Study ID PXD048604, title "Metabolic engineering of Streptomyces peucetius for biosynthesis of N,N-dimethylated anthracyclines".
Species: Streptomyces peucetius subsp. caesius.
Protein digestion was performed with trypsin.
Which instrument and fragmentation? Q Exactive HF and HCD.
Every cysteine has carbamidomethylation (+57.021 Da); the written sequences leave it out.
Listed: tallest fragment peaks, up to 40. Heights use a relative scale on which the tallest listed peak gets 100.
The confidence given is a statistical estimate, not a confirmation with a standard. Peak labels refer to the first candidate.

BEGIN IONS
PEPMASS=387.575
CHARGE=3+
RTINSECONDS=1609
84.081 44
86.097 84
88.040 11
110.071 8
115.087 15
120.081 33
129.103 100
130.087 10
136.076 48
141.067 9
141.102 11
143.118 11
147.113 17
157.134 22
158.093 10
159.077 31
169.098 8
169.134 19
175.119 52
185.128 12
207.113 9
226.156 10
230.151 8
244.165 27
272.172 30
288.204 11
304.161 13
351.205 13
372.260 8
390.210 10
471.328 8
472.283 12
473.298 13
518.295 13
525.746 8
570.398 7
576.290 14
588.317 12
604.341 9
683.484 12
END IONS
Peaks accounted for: 129.103 -> y1-H2O, 86.097 -> immonium L/I, 136.076 -> immonium Y, 84.081 -> immonium K-NH3, 159.077 -> a2, 244.165 -> y2, 147.113 -> y1, 683.484 -> y6, 88.040 -> a1, 226.156 -> y2-H2O, 130.087 -> y1-NH3, 372.260 -> y3, 471.328 -> y4, 570.398 -> y5
Best match: DAYKLVVKPK
How sure: 99%
Modified residues: none
Molecular formula: C55H93N13O14
Explained intensity: 52%
Cleavages seen: 6 of 9
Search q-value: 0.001
Protein: DUF2092 domain-containing protein (OGH68_21315, A0ABY6I9S5)
Location: 222-231
Taxon: Streptomyces peucetius
Observed mass: 1159.703 Da
Order not shown by the fragments: D1-K4